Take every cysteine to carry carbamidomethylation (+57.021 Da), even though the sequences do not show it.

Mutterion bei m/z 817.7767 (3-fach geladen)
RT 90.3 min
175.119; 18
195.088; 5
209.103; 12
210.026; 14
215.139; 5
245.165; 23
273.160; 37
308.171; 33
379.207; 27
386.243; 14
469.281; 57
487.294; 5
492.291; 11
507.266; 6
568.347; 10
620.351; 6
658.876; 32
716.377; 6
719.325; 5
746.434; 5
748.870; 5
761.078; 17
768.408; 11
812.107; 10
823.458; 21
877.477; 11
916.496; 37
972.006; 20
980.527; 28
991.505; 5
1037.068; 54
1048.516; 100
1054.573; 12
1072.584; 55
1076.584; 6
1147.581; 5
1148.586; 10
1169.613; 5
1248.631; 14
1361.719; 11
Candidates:
1. IGHALQWTLDNVFLSTPNLRR - 0.90
Chemical formula: C111H175N33O30
Precursor mass error: -4.1 ppm
Backbone bonds with an ion: 10 of 20
Protein: Collagen alpha-6(VI) chain (COL6A6, A6NMZ7)
Residues: 2061-2081
Order taken from the database: T8-L9, N11-R20
Peak labels: 175.12 is y1 | 658.88 is y11²⁺ | 716.38 is y12²⁺ | 823.46 is y14²⁺ | 916.50 is y15²⁺ | 980.53 is y16²⁺ | 1037.07 is y17²⁺ | 1072.58 is y18²⁺ | 761.08 is y19³⁺ | 1169.61 is y20²⁺ | 308.17 is b3 | 379.21 is b4 | 492.29 is b5 | 620.35 is b6 | 972.01 is y16-NH3²⁺ | 812.11 is precursor-NH3³⁺ | 195.09 is int GH | 209.10 is int HA | 215.14 is int TL

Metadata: The biological material was derived from Homo sapiens. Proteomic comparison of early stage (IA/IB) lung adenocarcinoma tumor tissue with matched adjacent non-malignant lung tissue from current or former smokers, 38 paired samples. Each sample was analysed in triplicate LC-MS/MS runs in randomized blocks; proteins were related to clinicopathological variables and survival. Conditions of this sample: material: lung tissue; clinical group: adjacent non-malignant lung tissue; method: nanoLC-MS/MS, Q Exactive Plus, data-dependent, label-free. Fragmentation was done with HCD.